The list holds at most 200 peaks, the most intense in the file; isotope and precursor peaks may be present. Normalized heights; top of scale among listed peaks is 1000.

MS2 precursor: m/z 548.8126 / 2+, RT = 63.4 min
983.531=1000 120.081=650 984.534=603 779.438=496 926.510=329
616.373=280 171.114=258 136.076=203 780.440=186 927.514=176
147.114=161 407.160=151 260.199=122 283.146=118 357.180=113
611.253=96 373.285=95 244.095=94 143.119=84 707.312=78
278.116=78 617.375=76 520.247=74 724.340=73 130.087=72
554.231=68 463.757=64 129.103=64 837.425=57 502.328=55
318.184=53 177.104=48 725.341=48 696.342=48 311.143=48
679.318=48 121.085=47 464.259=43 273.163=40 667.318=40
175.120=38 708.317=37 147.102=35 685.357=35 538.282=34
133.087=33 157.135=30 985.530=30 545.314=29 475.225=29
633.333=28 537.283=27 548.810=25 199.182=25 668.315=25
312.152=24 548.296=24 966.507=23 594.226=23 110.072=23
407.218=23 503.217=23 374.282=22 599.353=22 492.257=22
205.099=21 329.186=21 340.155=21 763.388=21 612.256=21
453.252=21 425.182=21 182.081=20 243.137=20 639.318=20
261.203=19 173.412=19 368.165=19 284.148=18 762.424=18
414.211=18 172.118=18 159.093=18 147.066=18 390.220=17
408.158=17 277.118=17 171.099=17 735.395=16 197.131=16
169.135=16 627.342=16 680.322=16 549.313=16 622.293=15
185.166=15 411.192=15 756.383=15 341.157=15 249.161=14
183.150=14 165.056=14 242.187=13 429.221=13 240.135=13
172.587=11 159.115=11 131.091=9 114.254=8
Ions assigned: 147.114 y1+; 260.199 y2+; 373.285 y3+; 502.328 y4+; 616.373 y5+; 779.438 y6+; 390.220 y6++; 926.510 y7+; 463.757 y7++; 983.531 y8+; 171.114 b2+; 318.184 b3+; 724.340 b6+; 837.425 b7+; 129.103 y1-H2O+; 130.087 y1-NH3+; 242.187 y2-H2O+; 966.507 y8-NH3+; 707.312 b6-NH3+; 143.119 a2+; 696.342 a6+; 548.810 prec++; 177.104 int(GF-CO); 205.099 int(GF); 243.137 int(EI); 244.095 int(NE); 278.116 int(YN); 283.146 int(FY-CO); 311.143 int(FY); 357.180 int(NEI); 368.165 int(GFY); 407.160 int(YNE); 520.247 int(YNEI); 554.231 int(FYNE); 120.081 imm(F); 136.076 imm(Y); 121.085 imm(F) 13C; 131.091 y1-NH3+ 13C; 172.118 b2+ 13C; 261.203 y2+ 13C; 284.148 int(FY-CO) 13C; 464.259 y7++ 13C; 549.313 prec++ 13C; 617.375 y5+ 13C; 708.317 b6-NH3+ 13C; 725.341 b6+ 13C; 780.440 y6+ 13C; 927.514 y7+ 13C; 984.534 y8+ 13C; 985.530 y8+ 13C2
Sequence: IGFYNEIIK
Assignment confidence: 99%
Mods: none
Elemental formula: C53H81N11O14
Error: +12.9 ppm
Bonds covered: 8 of 8
Neutral mass: 1095.611 Da
Order not fixed by the main ion series: none

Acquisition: Proteins were proteolysed with trypsin. Which instrument and fragmentation? Orbitrap Fusion and HCD.